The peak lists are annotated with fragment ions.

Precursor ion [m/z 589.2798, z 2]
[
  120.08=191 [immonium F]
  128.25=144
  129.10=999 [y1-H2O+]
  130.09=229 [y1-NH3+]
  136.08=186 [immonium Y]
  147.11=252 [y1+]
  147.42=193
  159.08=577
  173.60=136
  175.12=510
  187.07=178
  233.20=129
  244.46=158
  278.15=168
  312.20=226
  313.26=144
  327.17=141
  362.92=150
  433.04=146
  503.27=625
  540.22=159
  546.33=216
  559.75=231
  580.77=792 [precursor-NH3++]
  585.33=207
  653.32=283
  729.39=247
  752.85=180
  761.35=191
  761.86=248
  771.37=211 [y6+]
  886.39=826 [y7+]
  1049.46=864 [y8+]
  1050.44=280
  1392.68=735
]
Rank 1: KYDFNFSEK
Probability correct: 99%
Could also be: none in contention
Modified residues: none; Theoretical neutral mass: 1176.5451 Da; Precursor mass error: -0.1 ppm; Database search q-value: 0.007; Protein's organism: Trichoplusia ni; Measured neutral mass: 1176.545 Da; Order not fixed by the main ion series: F4-E8

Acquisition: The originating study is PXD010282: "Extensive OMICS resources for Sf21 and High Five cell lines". The study covers Spodoptera frugiperda and Trichoplusia ni. Sample details: strain: High Five; material: cells; extract: tryptic peptides, high pH reversed-phase prefractionated; method: MaxQuant Andromeda peak list, HCD FTMS. Protease for the digest: trypsin. Fragment m/z values are singly charged equivalents where a charge could be assigned, and as recorded otherwise.